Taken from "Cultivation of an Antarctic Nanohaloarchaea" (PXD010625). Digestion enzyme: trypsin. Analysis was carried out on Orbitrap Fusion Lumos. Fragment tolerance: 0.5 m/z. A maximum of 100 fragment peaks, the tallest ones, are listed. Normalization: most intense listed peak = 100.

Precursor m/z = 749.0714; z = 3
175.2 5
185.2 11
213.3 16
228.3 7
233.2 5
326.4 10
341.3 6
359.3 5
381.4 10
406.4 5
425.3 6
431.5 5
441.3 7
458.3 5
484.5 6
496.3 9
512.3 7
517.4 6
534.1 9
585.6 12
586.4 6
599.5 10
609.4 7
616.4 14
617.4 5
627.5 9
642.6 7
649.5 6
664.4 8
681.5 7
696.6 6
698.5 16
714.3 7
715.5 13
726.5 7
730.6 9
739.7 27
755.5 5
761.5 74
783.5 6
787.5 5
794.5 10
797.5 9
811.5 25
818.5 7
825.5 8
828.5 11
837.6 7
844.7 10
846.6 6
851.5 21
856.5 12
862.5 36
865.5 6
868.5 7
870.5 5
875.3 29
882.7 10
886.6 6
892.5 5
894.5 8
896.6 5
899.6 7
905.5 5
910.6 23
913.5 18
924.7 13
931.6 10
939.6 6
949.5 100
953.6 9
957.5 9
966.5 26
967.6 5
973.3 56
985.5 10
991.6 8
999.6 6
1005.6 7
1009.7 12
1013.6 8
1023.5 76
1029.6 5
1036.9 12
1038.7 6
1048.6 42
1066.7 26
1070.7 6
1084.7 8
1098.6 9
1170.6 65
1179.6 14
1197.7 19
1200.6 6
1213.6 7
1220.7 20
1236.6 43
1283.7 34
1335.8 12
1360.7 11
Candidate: IAKEQGAIVVGMVSTPFNVER (near certain, 99%)
Modifications: none; Calculated monoisotopic mass: 2244.1936 Da; Share of listed intensity explained: 40%; Cleavages seen: 14 of 20; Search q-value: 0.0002; Precursor neutral mass: 2244.192 Da; Residues whose order the peaks leave open: I1-A2, K3-G6, N18-E20
Explained peaks: [(175.2, "y1"), (517.4, "y4"), (664.4, "y5"), (761.5, "y6"), (381.4, "y6^2+"), (862.5, "y7"), (949.5, "y8"), (1048.6, "y9"), (1179.6, "y10"), (1236.6, "y11"), (1335.8, "y12"), (185.2, "b2"), (627.5, "b6"), (698.5, "b7"), (811.5, "b8"), (406.4, "b8^2+"), (910.6, "b9"), (1009.7, "b10"), (534.1, "b11^2+"), (1197.7, "b12"), (599.5, "b12^2+"), (931.6, "y8-H2O"), (425.3, "b4-NH3"), (609.4, "b6-H2O"), (681.5, "b7-NH3"), (794.5, "b8-NH3"), (892.5, "b9-H2O"), (496.3, "b10-H2O^2+"), (1066.7, "b11 or y20^2+")]